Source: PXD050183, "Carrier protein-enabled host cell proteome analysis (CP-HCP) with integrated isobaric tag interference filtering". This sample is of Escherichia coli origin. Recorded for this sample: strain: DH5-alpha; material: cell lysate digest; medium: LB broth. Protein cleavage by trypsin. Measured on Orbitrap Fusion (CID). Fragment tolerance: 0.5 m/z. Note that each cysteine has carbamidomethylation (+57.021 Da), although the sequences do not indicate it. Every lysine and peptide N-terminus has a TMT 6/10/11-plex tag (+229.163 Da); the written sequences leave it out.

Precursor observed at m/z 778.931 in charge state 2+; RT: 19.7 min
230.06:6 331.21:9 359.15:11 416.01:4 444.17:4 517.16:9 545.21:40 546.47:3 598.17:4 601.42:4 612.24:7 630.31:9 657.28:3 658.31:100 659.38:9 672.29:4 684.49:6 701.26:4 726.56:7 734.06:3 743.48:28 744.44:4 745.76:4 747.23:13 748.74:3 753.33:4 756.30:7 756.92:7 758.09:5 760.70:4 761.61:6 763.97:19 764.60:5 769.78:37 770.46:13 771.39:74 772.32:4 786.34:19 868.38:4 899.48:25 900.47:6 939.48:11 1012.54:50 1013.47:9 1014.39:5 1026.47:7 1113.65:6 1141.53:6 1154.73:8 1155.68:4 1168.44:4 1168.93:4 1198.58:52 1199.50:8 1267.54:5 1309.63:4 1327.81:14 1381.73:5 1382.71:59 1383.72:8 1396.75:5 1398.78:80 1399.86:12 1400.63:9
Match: EGELIPASQIDR
Assignment confidence: almost certain, 99%
Modifications: only the fixed ones
Share of listed intensity explained: 66%
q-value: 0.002
Source protein: Large ribosomal subunit protein uL10 (rplJ, P0A7J5)
Position in protein: 114-125
Protein's organism: Escherichia coli
Observed mass: 1555.847 Da
Order taken from the database: Q9-I10
Peak identities: 786.34 is y7, 899.48 is y8, 1012.54 is y9, 1141.53 is y10, 1198.58 is y11, 359.15 is b1, 545.21 is b3, 658.31 is b4, 771.39 is b5, 868.38 is b6, 939.48 is b7, 1026.47 is b8, 1267.54 is b10, 1382.71 is b11, 672.29 is y6-NH3, 753.33 is b5-H2O, 331.21 is a1, 517.16 is a3, 630.31 is a4, 743.48 is a5, 769.78 is p-H2O^2, 659.38 is b4 isotope, 772.32 is b5 isotope, 900.47 is y8 isotope, 1013.47 is y9 isotope, 1199.50 is y11 isotope, 1383.72 is b11 isotope